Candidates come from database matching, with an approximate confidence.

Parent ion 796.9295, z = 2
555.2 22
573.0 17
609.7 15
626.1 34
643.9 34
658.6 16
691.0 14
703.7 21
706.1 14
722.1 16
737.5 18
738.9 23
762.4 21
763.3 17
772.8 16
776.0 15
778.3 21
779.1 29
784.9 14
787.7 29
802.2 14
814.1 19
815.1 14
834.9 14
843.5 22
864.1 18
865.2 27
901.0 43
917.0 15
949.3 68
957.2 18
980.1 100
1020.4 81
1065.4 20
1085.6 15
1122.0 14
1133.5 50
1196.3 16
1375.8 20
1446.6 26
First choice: TSSAILAFQEDIVAK
Chance of being right: 90%
Modifications: none | Theoretical neutral mass: 1591.8457 Da | Error: -0.8 ppm | Bond coverage: 5 of 14 | Precursor neutral mass: 1591.844 Da | Order taken from the database: T1-I5, Q9-A14
Labelled peaks: 555.2 (b6-H2O), 626.1 (b7-H2O), 787.7 (precursor-H2O(2+)), 802.2 (y7), 949.3 (y8), 1020.4 (y9), 1133.5 (y10), 1446.6 (b14)

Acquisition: The sample was digested using trypsin. Mass spectrometer: Orbitrap Fusion Lumos. Fragmentation method: CID. Fragment tolerance: 0.5 m/z.